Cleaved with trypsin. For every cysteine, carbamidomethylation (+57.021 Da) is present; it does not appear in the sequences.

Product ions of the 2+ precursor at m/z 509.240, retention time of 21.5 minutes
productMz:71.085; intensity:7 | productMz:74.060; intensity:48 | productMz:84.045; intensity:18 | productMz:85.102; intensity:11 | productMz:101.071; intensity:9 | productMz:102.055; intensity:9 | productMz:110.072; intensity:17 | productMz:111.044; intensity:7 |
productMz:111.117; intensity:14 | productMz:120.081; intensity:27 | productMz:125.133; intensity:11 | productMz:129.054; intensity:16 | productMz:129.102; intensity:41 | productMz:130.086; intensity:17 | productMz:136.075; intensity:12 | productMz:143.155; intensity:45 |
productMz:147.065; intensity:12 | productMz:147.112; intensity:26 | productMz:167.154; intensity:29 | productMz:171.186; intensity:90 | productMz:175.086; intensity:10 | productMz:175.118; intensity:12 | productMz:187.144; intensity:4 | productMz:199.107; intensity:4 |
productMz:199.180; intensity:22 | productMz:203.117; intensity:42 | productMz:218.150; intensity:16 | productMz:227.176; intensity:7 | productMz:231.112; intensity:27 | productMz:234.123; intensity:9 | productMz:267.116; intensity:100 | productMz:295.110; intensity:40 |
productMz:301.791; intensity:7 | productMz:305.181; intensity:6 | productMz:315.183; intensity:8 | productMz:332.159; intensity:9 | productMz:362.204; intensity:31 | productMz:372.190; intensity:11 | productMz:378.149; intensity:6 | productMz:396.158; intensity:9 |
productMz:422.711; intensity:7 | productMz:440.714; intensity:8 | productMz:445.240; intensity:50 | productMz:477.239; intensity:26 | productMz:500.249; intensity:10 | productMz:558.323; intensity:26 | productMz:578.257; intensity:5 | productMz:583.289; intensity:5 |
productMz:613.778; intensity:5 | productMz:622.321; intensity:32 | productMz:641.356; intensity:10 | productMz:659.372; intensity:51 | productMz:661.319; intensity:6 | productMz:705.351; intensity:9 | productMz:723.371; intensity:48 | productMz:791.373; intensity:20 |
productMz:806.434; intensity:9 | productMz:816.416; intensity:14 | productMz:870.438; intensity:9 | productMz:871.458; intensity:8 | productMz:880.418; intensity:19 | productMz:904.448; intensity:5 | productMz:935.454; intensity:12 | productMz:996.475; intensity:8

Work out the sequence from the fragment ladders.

For precursor m/z 509.240 and charge 2+: neutral mass 1016.465 Da.

We read the y series from the C-terminus, starting from water plus a proton (19.018):
y1 147.112: +128.094 = K
y2 218.150: +71.038 = A
y3 305.181: +87.031 = S
y4 362.204: +57.023 = G
y6 622.321: +260.117 = perhaps L/I + M(+15.99), or P + Y (order unknown)
y7 723.371: +101.050 = T
y8 870.438: +147.067 = F
From: last y ion; to: whole peptide (MH+); difference: 147.03 = M(+15.99)

b-ion ladder, read starting at the N-terminus, from a single proton (1.007):
b2 295.110: +294.103 = perhaps F + M(+15.99), or M + Y (order unknown)
b3 396.158: +101.048 = T

So far the sequence reads M(ox)FT[gap 260.117]GSAK, with masses in place of the unread parts.

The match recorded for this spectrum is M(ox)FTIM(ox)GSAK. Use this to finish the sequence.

260.117: IM(ox), 260.119 by calculation
Whole peptide: calculated 1016.467 Da, measured 1016.465.

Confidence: 99%
Identified fragments: 267.12 [a2]; 659.37 [y7-CH4SO]; 445.24 [y5-CH4SO]; 74.06 [imm(T)]; 723.37 [y7]; 129.10 [y1-H2O]; 295.11 [b2]; 622.32 [y6]; 362.20 [y4]; 120.08 [imm(F)]; 231.11 [b2-CH4SO]; 147.11 [y1]; 477.24 [precursor-CH4SO++]; 558.32 [y6-CH4SO]; 130.09 [y1-NH3]; 218.15 [y2]; 806.43 [y8-CH4SO]; 870.44 [y8]; 705.35 [y7-H2O]; 396.16 [b3]; 332.16 [b3-CH4SO]; 305.18 [y3]; 378.15 [b3-H2O]